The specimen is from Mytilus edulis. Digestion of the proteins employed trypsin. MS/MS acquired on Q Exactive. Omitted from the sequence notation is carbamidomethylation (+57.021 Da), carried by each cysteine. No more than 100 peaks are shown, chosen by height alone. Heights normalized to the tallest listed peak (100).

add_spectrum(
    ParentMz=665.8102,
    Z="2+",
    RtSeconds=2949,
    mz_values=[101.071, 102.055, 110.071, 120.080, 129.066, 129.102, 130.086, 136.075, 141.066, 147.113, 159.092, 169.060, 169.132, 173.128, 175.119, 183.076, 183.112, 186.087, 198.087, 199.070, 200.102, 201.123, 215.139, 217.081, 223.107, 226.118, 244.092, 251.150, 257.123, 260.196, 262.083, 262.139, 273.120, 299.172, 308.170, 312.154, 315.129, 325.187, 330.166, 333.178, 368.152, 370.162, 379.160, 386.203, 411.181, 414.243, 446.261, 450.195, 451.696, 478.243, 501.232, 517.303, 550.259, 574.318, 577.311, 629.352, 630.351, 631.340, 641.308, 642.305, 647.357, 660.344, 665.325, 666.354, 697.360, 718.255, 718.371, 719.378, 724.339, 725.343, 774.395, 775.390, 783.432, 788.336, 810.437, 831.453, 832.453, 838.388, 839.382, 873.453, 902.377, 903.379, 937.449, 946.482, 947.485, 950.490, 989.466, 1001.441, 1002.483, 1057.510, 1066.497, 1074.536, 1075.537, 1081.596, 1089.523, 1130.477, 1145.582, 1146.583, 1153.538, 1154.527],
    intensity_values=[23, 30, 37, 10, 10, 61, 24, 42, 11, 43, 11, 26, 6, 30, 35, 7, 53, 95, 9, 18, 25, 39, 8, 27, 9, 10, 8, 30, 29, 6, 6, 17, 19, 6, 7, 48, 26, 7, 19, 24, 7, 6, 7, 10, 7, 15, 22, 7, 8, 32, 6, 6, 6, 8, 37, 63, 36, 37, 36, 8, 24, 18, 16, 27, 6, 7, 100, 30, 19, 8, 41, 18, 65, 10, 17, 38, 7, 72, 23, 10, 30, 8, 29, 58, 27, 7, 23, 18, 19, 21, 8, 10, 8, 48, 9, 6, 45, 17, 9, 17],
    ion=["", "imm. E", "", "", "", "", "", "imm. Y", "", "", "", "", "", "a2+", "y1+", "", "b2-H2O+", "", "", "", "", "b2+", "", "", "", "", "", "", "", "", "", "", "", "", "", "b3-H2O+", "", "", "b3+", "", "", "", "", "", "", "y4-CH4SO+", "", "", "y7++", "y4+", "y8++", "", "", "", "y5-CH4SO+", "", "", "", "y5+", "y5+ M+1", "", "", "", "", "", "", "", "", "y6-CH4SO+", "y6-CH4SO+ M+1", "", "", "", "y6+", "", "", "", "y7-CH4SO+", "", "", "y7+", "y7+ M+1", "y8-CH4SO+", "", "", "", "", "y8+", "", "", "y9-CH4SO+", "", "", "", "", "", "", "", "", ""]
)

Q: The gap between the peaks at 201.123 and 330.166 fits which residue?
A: The step is 129.043; glutamate (E) has residue mass 129.043 and matches it.

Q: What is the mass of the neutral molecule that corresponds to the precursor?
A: Taking the proton mass 1.00728 off the m/z and then multiplying by 2 gives 1329.606 Da.

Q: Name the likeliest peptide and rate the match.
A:
1) ISEVNM[Oxidation]YGM[Oxidation]VR [0.99]
Likely co-fragmented peptide: GQAQDISGGALADK, charge 2, m/z 665.83; its peaks: y1+ 147.113, b2+ 186.087, b3+ 257.123, y2+ 262.139, y3+ 333.178, y4+ 446.261, y6+ 574.318, y7+ 631.340, y8+ 718.371, y9+ 831.453, y10+ 946.482, y11+ 1074.536, y12+ 1145.582